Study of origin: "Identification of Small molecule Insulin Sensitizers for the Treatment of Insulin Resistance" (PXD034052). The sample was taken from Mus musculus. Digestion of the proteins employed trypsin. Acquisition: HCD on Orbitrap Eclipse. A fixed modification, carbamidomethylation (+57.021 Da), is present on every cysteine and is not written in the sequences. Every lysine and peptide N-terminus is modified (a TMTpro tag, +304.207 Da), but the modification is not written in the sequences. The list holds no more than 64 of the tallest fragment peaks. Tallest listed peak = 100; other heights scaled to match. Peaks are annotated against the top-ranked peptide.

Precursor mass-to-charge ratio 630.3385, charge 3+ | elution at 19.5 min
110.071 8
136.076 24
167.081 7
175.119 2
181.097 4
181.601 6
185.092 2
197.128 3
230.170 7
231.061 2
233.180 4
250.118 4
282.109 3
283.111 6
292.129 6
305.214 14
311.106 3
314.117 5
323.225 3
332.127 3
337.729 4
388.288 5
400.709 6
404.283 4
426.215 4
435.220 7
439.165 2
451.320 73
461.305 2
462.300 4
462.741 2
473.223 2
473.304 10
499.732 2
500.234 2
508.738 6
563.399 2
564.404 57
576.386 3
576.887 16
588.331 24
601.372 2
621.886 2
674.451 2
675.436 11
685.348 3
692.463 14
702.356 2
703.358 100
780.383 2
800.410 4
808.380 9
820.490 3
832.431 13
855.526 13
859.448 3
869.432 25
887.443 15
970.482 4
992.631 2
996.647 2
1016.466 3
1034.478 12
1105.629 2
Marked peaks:
451.320  y1 +K
564.404  y2 +L
692.463  y3 +Q
855.526  y4 +Y
473.304  b2 +PA
588.331  b3 +D
703.358  b4 +D
800.410  b5 +P
887.443  b6 +S
1034.478  b7 +M[+15.9949]
674.451  y3-H2O
675.436  y3-NH3
685.348  b4-H2O
869.432  b6-H2O
970.482  b7-CH4SO
1016.466  b7-H2O
859.448  a6
167.081  PS-H2O internal
185.092  PS internal
231.061  DD internal
283.111  M[+15.9949]Y-CO internal
292.129  YQ internal
311.106  M[+15.9949]Y internal
314.117  PSM[+15.9949]-H2O internal
332.127  PSM[+15.9949] internal
439.165  M[+15.9949]YQ internal
136.076  imm. Y
305.214  intact tag
Ranked matches: {"PADDPSM[+15.9949]YQLK": "very high"}
Mods: oxidation on M7; Molecular formula: C71[13C]14H135N15[15N]4O26S; Mass error: +2.1 ppm; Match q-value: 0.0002; Residues whose order the peaks leave open: P1-A2